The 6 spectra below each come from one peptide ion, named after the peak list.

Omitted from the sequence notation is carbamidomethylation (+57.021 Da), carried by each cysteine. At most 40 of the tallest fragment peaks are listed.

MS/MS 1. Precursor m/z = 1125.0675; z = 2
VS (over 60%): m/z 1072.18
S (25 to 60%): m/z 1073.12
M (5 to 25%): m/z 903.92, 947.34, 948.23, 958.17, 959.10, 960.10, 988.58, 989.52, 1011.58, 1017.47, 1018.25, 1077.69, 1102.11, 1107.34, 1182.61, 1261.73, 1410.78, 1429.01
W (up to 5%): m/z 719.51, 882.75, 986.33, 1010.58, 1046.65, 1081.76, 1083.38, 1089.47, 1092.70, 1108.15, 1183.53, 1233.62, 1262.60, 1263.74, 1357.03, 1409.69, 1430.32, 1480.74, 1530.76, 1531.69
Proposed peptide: AADAVAAQAAGGLGHPGDSGLSSLR
Probability correct: 90%
Competing matches: -
Modifications: none
Molecular formula: C93H153N31O34
Protein match: Nucleoporin Nup133/Nup155-like N-terminal domain-containing protein (CHLRE_12g521750v5, A0A2K3D472)
Organism: Chlamydomonas reinhardtii
Ions assigned: {"719.51": "y_7", "988.58": "y_10", "989.52": "y_10 13C", "1182.61": "y_12", "1183.53": "y_12 13C", "1261.73": "b_15", "1262.60": "b_15 13C", "1409.69": "y_15", "1480.74": "y_16", "1530.76": "b_18"}

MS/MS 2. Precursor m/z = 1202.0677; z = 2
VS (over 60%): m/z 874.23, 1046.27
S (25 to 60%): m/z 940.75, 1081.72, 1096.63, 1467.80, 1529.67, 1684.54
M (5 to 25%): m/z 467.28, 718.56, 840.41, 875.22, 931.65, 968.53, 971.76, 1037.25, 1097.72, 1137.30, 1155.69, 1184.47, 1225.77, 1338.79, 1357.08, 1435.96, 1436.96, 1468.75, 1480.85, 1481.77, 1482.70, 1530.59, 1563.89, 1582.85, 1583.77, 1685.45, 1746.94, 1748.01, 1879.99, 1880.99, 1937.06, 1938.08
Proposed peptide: (ac)-AQAPNPTVDELEKKEEDEYR
Probability correct: 99%
Competing matches: -
Modifications: acetylation on the N-terminus
Molecular formula: C102H159N27O40
Protein match: Small nuclear ribonucleoprotein Sm D2 (CHLRE_10g453450v5, A8I074)
Organism: Chlamydomonas reinhardtii
Ions assigned: {"467.28": "y_3", "718.56": "b_13^2", "840.41": "y_6", "931.65": "y_15-18^2", "940.75": "y_15^2", "968.53": "y_7", "1037.25": "y_17-18^2", "1046.27": "y_17^2", "1081.72": "y_18^2", "1096.63": "y_8", "1097.72": "y_8 13C", "1225.77": "y_9", "1338.79": "y_10", "1467.80": "y_11", "1468.75": "y_11 13C", "1563.89": "b_14", "1582.85": "y_12", "1583.77": "y_12 13C", "1879.99": "y_15", "1880.99": "y_15 13C", "1937.06": "b_17", "1938.08": "b_17 13C"}

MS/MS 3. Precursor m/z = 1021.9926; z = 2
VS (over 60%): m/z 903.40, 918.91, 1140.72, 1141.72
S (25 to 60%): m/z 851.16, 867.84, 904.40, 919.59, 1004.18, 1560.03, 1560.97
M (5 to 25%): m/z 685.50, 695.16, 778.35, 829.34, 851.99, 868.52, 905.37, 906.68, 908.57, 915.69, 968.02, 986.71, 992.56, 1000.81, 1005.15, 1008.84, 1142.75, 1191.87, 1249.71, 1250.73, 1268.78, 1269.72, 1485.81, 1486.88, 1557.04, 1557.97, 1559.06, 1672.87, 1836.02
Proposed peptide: AHYDAGCGAPQTEGLLQVR
Probability correct: 90%
Competing matches: -
Modifications: only the fixed ones
Molecular formula: C86H135N27O29S
Protein match: HECT-type E3 ubiquitin transferase (CHLRE_07g312900v5, A0A2K3DIG8)
Organism: Chlamydomonas reinhardtii
Ions assigned: {"685.50": "y_6", "903.40": "b_9", "904.40": "b_9 13C", "915.69": "y_8", "986.71": "y_18^2", "1140.72": "y_10", "1141.72": "y_10 13C", "1268.78": "y_12", "1269.72": "y_12 13C", "1485.81": "y_14", "1486.88": "y_14 13C", "1557.04": "y_15"}

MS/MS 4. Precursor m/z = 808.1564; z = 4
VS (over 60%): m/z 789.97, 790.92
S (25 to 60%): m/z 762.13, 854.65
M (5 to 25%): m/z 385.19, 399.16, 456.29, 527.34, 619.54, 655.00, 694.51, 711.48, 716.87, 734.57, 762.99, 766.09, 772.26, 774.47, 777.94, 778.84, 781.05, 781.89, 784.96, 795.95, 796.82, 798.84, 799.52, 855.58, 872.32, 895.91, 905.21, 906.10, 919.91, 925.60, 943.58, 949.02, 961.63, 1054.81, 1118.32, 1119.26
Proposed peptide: QAAQPPSATAAGADALTPAAEAAADAAAEAAAAPLR
Probability correct: 90%
Competing matches: -
Modifications: none
Molecular formula: C136H221N41O50
Protein match: Small ribosomal subunit protein uS3 C-terminal domain-containing protein (CHLRE_11g467702v5, A0A2K3D7R0)
Organism: Chlamydomonas reinhardtii
Ions assigned: {"385.19": "y_3", "399.16": "b_4", "456.29": "y_4", "527.34": "y_5", "711.48": "b_16^2", "762.13": "b_17^2", "854.65": "y_19^2", "895.91": "y_20-18^2", "905.21": "y_20^2", "961.63": "y_21^2", "1054.81": "y_23^2"}

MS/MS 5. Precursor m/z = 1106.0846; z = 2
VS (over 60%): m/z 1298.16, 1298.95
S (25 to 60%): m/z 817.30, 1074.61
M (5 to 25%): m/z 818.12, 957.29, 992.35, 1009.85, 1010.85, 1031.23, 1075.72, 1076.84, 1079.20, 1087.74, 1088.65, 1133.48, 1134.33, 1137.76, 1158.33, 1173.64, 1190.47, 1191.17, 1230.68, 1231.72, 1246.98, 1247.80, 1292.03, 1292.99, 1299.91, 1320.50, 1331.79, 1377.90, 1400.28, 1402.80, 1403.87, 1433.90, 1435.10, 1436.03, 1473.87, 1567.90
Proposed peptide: IAIQLAQAATGVGEAEAALEER
Probability correct: 90%
Competing matches: -
Modifications: none
Molecular formula: C94H159N27O34
Protein match: S1 motif domain-containing protein (CHLRE_09g403182v5, A0A2K3DF59)
Organism: Chlamydomonas reinhardtii
Ions assigned: {"817.30": "y_7", "818.12": "y_7 13C", "1074.61": "y_10", "1075.72": "y_10 13C", "1137.76": "b_12", "1173.64": "y_11", "1230.68": "y_12", "1231.72": "y_12 13C", "1331.79": "y_13", "1377.90": "b_15-17", "1402.80": "y_14", "1403.87": "y_14 13C", "1473.87": "y_15"}

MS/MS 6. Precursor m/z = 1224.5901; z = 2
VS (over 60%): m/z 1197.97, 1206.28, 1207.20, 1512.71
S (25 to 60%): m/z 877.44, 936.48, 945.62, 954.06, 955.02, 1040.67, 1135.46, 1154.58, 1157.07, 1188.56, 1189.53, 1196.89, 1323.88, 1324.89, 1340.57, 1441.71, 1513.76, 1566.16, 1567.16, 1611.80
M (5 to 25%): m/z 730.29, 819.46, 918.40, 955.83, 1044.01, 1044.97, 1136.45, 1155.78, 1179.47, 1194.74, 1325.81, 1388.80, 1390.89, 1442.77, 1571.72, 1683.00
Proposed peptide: TFTDVTTAVATDANYFADQQLR
Probability correct: 90%
Competing matches: -
Modifications: none
Molecular formula: C107H162N28O38
Ions assigned: {"730.29": "y_6", "819.46": "b_8-18", "877.44": "y_7", "918.40": "b_9-18", "936.48": "b_9", "1040.67": "y_8", "1154.58": "y_9", "1340.57": "y_11", "1441.71": "y_12", "1442.77": "y_12 13C", "1512.71": "y_13", "1513.76": "y_13 13C", "1571.72": "b_15", "1611.80": "y_14", "1683.00": "y_15"}

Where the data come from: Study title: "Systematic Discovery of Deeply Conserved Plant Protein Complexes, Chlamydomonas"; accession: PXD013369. In terms of species, the sample is from Chlamydomonas reinhardtii. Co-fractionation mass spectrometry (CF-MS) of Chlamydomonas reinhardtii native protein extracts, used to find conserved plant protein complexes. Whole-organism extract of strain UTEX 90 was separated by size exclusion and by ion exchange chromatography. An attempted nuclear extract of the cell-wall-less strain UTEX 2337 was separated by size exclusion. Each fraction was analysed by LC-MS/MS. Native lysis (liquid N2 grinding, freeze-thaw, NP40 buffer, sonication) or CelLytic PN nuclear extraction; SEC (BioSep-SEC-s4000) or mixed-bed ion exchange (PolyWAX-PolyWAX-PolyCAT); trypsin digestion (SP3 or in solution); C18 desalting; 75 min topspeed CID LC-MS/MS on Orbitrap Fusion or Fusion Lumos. Proteolysis was carried out with trypsin. Fragment tolerance: 0.5 m/z.